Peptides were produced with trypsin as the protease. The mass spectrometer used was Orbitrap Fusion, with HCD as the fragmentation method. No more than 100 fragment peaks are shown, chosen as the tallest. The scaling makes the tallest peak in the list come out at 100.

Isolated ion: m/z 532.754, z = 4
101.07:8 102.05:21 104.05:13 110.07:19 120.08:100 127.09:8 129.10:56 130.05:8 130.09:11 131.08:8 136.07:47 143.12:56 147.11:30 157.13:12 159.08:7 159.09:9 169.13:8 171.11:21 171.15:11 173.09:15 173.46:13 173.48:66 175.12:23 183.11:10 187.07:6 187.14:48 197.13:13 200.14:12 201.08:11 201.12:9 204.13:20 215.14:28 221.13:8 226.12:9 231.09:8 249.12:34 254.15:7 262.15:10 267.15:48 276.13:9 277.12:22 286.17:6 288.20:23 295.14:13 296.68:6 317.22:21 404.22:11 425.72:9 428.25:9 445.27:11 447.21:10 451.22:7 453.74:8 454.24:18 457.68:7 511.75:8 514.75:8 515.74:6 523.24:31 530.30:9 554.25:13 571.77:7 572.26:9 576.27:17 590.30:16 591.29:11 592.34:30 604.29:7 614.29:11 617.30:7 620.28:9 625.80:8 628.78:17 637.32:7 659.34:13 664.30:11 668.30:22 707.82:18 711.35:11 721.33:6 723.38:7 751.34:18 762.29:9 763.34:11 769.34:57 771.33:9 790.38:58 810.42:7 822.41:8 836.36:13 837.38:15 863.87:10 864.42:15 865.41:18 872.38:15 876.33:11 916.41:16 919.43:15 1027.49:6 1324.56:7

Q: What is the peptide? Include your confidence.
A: {"AVTLAEESANDYIHHNTDK": "99%"}

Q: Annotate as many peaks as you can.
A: 129.10 (y1-H2O); 143.12 (a2); 136.07 (Y immonium); 147.11 (y1); 171.11 (b2); 102.05 (E immonium); 110.07 (H immonium); 751.34 (y6); 707.82 (y12(2+)); 628.78 (y10(2+)); 864.42 (y7); 872.38 (y15(2+)); 173.09 (y3-H2O(2+)); 664.30 (y11(2+)); 763.34 (y13-H2O(2+)); 130.09 (y1-NH3); 614.29 (y5); 863.87 (y15-NH3(2+)); 620.28 (y10-NH3(2+)); 254.15 (b3-H2O); 571.77 (y9(2+)); 1027.49 (y8); 286.17 (internal-TLA)
Further peaks fit a co-eluting peptide: FFTNYESR/2 at m/z 532.25, with 175.12 (y1); 262.15 (y2); 295.14 (b2); 554.25 (y4); 668.30 (y5); 769.34 (y6); 916.41 (y7)